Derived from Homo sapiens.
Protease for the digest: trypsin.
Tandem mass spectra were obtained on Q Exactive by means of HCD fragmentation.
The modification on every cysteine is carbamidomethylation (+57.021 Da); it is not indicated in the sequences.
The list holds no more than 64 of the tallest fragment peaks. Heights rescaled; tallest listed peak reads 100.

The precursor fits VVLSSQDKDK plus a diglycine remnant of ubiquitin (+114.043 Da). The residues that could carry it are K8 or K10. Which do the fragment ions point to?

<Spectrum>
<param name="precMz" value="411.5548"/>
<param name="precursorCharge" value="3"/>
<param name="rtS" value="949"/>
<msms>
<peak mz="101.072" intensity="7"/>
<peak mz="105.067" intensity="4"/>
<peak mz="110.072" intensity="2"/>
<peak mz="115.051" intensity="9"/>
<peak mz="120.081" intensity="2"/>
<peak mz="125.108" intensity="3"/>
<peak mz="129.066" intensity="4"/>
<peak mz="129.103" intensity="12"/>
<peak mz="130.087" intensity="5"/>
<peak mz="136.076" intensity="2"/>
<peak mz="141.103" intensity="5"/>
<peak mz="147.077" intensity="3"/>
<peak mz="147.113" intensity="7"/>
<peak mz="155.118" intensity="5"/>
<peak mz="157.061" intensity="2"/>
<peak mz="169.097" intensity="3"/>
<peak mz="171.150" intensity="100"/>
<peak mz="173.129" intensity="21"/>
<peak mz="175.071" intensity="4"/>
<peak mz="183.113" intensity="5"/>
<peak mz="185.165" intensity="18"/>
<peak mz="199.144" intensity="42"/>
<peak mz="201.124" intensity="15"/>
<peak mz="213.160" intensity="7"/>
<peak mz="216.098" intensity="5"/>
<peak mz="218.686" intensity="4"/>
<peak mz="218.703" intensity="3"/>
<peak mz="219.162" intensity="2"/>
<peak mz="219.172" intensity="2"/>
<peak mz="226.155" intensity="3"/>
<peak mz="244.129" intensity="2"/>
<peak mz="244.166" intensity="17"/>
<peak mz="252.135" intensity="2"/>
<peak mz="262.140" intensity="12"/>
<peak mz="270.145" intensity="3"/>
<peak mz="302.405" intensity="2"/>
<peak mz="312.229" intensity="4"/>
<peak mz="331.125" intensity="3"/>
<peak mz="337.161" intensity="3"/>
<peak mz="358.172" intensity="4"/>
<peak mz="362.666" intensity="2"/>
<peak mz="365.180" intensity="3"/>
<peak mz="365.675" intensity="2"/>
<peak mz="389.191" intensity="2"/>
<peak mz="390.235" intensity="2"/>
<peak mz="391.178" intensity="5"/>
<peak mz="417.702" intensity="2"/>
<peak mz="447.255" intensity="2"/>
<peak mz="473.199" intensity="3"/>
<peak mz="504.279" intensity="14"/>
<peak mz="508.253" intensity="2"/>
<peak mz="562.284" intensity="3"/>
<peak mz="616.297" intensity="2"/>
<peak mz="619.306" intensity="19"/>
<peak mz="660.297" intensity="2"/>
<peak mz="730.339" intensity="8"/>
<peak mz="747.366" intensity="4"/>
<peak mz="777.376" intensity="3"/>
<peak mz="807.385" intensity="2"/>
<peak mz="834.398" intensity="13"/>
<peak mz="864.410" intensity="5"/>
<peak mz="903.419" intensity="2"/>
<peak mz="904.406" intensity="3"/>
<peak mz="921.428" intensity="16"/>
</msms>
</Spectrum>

y1 at 147.113 and y2 at 262.140 can be matched with the modification on K8, but not with it on K10. Site: K8. Peptide: VVLSSQDK(gg)DK.

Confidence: 99%
Marked peaks: Q immonium at 101.072 | y1-H2O at 129.103 | y1-NH3 at 130.087 | internal SS-CO at 147.077 | y1 at 147.113 | internal SS-H2O at 157.061 | a2 at 171.150 | internal LS-CO at 173.129 | internal SS at 175.071 | internal LS-H2O at 183.113 | internal VL-CO at 185.165 | b2 at 199.144 | internal LS at 201.124 | internal VL at 213.160 | internal SQ at 216.098 | y2-H2O at 244.129 | y2 at 262.140 | b3 at 312.229 | internal SQD at 331.125 | internal DK(gg) at 358.172 | y5-H2O++ at 365.180 | y5-NH3++ at 365.675 | y6++ at 417.702 | internal DK(gg)D at 473.199 | y3 at 504.279 | y4 at 619.306 | y5-NH3 at 730.339 | y5 at 747.366 | y6 at 834.398 | y7-H2O at 903.419 | y7-NH3 at 904.406 | y7 at 921.428